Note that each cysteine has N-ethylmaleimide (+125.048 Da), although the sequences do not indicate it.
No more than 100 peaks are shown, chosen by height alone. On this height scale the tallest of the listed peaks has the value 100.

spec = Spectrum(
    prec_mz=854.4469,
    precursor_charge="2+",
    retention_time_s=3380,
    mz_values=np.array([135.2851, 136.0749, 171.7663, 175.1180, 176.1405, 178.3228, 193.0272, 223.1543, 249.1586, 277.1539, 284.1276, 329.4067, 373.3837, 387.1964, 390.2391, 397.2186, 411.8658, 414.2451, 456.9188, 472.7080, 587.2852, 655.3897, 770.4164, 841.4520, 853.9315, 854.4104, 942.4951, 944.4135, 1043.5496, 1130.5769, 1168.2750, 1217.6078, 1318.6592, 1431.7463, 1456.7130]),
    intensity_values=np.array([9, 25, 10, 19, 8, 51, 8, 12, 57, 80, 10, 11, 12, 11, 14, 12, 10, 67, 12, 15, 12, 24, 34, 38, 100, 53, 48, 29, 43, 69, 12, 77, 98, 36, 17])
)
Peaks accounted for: y1 +R at 175.12 | y4 +PAA at 414.25 | y6 +QL at 655.39 | y7 +D at 770.42 | y8 +A at 841.45 | y9 +T at 942.50 | y10 +T at 1043.55 | y11 +S at 1130.58 | y12 +S at 1217.61 | y13 +T at 1318.66 | y14 +L at 1431.75 | b2 +YL at 277.15 | b3 +L at 390.24 | y4-NH3 at 397.22 | a2 at 249.16 | imm(Y) at 136.07
Proposed peptides:
1. YLLTSSTTADQLPAAR 0.99
Elemental formula: C74H122N20O26
Precursor error: -2.7 ppm
Cleavages seen: 11 of 15
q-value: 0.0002
Measured neutral mass: 1706.879 Da
Specificity: one end was not made by the enzyme
Order taken from the database: Y1-L2, Q11-L12, P13-A15

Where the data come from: The study covers Yarrowia lipolytica and Rhodotorula toruloides. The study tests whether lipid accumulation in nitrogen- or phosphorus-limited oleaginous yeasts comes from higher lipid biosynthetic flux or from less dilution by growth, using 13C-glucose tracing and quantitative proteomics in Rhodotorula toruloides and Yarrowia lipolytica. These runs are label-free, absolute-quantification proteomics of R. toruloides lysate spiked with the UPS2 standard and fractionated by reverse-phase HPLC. Sample details: strain: IFO0880; material: cells; method: label-free data-dependent acquisition, Orbitrap Fusion Lumos. Proteins were digested with trypsin. The fragmentation method was HCD.